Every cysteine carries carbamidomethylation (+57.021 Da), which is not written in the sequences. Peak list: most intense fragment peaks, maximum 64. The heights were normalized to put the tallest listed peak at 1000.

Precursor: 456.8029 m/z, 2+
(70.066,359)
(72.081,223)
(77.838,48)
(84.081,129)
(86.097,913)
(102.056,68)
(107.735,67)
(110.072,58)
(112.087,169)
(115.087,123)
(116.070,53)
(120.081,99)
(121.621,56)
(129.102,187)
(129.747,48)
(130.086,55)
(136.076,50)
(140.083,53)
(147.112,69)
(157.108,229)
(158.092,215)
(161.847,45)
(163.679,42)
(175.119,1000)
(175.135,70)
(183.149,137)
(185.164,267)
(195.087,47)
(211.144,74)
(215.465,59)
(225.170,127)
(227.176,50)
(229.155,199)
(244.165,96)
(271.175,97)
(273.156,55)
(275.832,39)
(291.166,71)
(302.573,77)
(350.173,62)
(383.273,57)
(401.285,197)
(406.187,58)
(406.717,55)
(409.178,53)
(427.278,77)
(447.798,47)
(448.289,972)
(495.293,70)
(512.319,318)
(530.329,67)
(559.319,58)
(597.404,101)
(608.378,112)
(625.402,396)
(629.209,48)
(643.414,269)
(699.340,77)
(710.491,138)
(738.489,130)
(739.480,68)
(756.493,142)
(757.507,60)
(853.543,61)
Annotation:
m/z 175.119: y(1)+
m/z 401.285: y(3)+
m/z 530.329: y(4)+
m/z 643.414: y(5)+
m/z 756.493: y(6)+
m/z 383.273: b(3)+
m/z 512.319: b(4)+
m/z 625.402: b(5)+
m/z 738.489: b(6)+
m/z 157.108: y(1)-H2O+
m/z 158.092: y(1)-NH3+
m/z 271.175: y(2)-NH3+
m/z 739.480: y(6)-NH3+
m/z 495.293: b(4)-NH3+
m/z 608.378: b(5)-NH3+
m/z 597.404: a(5)+
m/z 710.491: a(6)+
m/z 447.798: precursor-H2O++
m/z 448.289: precursor-NH3++
m/z 227.176: II internal
m/z 86.097: Imm-L/I
m/z 102.056: Imm-E
m/z 112.087: Imm-R-NH3
ID: RIIELLR
P(correct): 80%
Other contenders: RILELIR (confidence 15%)
The sequence fits with Ile and with Leu.

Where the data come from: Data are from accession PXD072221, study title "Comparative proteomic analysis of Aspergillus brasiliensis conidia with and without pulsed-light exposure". Derived from Aspergillus brasiliensis CBS 101740. Sample conditions: strain: CBS 101740; material: conidia; treatment: pulsed light; dose: 1.24 J/cm2. Digestion: trypsin. Run on Q Exactive HF.